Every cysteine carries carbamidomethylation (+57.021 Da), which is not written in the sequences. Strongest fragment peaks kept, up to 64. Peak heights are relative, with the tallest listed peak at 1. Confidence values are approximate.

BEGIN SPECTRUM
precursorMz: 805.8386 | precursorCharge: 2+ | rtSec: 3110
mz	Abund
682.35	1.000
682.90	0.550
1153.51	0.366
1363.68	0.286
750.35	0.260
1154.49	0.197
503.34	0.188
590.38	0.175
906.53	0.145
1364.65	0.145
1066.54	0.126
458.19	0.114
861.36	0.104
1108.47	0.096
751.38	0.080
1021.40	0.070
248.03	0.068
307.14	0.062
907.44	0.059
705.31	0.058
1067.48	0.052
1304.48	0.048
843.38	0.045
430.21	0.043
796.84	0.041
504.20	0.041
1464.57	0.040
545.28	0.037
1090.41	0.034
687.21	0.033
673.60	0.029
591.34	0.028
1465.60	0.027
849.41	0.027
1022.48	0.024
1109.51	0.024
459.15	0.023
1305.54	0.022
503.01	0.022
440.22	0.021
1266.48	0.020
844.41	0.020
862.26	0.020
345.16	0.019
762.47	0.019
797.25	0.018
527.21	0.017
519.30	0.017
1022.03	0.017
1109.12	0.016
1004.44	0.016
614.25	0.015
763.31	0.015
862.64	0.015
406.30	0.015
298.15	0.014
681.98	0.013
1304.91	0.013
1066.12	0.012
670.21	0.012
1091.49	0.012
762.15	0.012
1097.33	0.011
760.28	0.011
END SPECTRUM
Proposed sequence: SCPISCGVCSPVCK
How sure: confident
Runners-up: none found
Modifications: only the fixed ones
Molecular formula: C63H107N19O22S4
Monoisotopic mass: 1609.6721 Da
Precursor mass error: -5.9 ppm
Matched intensity: 82%
Backbone bonds with an ion: 11 of 13
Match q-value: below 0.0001
Observed mass: 1609.663 Da
Stretches of unproven order: S1-C2, P11-V12
Ions assigned: [(248.03, "b2"), (307.14, "y2"), (345.16, "b3"), (430.21, "a4"), (440.22, "b4-H2O"), (458.19, "b4"), (459.15, "b4 13C"), (503.34, "y4"), (504.20, "y4 13C"), (527.21, "b5-H2O"), (545.28, "b5"), (590.38, "y5"), (591.34, "y5 13C"), (682.35, "y12++"), (687.21, "b6-H2O"), (705.31, "b6"), (750.35, "y6"), (751.38, "y6 13C"), (796.84, "prec-H2O++"), (843.38, "b8-H2O"), (849.41, "y7"), (861.36, "b8"), (862.26, "b8 13C"), (906.53, "y8"), (907.44, "y8 13C"), (1021.40, "b9"), (1066.54, "y9"), (1067.48, "y9 13C"), (1090.41, "b10-H2O"), (1091.49, "b10-H2O 13C"), (1108.47, "b10"), (1153.51, "y10"), (1154.49, "y10 13C"), (1266.48, "y11"), (1304.48, "b12"), (1363.68, "y12"), (1364.65, "y12 13C"), (1464.57, "b13"), (1465.60, "b13 13C")]

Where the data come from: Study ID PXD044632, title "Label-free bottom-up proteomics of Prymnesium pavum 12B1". The material is from Prymnesium parvum. Sample details: strain: 12B1; material: lyophilized cell pellet; extract: tryptic peptides (urea/SDS lysate). The digestion used trypsin. For these measurements the instrument was Orbitrap Fusion and fragmentation was done by CID. Low-resolution MS/MS; allow 0.5 m/z on fragment masses.